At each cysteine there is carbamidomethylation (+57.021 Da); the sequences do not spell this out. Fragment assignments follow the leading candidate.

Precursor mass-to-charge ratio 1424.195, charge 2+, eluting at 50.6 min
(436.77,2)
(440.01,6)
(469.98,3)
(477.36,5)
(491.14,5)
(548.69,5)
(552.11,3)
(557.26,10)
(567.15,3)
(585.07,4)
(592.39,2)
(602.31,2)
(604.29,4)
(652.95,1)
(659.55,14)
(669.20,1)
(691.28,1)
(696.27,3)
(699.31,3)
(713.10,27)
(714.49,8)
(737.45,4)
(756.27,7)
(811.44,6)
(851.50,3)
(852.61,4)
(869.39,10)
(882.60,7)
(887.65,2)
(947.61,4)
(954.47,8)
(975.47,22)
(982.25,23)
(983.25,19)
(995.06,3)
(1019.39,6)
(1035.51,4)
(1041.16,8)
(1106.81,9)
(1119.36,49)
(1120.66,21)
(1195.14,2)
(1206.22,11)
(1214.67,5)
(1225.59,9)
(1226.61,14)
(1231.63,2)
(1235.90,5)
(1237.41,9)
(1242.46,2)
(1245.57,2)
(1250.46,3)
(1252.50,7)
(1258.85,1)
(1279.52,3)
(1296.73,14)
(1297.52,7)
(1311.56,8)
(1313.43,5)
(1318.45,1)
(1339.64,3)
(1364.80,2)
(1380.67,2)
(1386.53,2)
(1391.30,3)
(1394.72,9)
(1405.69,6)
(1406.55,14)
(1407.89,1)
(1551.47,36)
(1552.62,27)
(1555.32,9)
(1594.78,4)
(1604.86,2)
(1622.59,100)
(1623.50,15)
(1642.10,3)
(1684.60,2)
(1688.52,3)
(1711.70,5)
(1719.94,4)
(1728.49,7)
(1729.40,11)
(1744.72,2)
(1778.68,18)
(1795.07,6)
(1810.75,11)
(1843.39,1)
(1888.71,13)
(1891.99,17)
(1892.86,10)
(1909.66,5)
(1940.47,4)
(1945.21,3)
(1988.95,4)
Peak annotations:
1225.59 → y11
1296.73 → y12 +A
1019.39 → y19 2+
585.07 → b5
713.10 → b6 +Q
1119.36 → b10
1206.22 → b11 +S
1551.47 → b14 +SEE
1622.59 → b15 +A
1988.95 → b19
1279.52 → y12-NH3
1711.70 → y16-NH3
567.15 → b5-H2O
696.27 → b6-NH3
557.26 → a5
1552.62 → b14 isotope
1623.50 → b15 isotope
Peptide: (ac)-AEGERQPPPDSSEEAPPATQNFIIPK - 90%
PTMs: acetylation on the N-terminus | Matched intensity: 40% | From protein: Serine/threonine-protein phosphatase 2A activator (PTPA, Q15257) | Position in protein: 2-27 | Organism: Homo sapiens | Residues whose order the peaks leave open: A1-R5, P8-D10, S12-E14, P16-T19, Q20-K26

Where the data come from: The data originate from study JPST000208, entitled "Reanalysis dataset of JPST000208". Source species: Homo sapiens. Sample conditions: material: cultured cells; health: colorectal cancer; mixed cell lines: SW480 (non-metastatic) and SW620 (metastatic). enzyme=trypsin. Mass spectrometer: LTQ Orbitrap Velos. The fragment scans are low resolution (about ±0.5 m/z).